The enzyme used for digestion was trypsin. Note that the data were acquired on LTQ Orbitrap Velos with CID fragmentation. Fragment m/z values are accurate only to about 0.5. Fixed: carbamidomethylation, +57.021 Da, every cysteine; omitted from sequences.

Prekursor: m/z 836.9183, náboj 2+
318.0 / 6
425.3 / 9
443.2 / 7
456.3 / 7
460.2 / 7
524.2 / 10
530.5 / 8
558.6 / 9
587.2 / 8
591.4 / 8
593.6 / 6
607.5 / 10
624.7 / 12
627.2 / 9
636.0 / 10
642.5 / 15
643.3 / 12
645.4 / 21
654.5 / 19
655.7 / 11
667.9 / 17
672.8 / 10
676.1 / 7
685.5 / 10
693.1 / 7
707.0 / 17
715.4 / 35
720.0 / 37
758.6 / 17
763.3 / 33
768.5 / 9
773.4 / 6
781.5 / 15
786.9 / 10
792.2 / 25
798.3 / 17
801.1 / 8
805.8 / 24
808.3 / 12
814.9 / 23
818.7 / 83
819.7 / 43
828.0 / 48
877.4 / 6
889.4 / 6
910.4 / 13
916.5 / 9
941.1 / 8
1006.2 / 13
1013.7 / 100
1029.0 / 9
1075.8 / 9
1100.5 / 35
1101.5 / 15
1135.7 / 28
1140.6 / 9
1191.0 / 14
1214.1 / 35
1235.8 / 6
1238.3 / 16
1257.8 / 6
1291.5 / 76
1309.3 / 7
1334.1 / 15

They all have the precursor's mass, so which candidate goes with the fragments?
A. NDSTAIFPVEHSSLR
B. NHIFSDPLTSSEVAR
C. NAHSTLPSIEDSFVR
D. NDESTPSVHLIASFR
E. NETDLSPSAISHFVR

The peptide is NETDLSPSAISHFVR (E).

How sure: 0.99
Interpreted peaks:
y_4+	558.6
y_5+	645.4
y_6+	758.6
y_8+	916.5
y_9+	1013.7
y_10+	1100.5
y_11+	1214.1
y_11++	607.5
y_13++	715.4
b_4+	460.2
b_4-NH3+	443.2
b_6-H2O+	642.5
b_12-NH3+	1235.8
prec-H2O++	828.0
y_10+ 13C	1101.5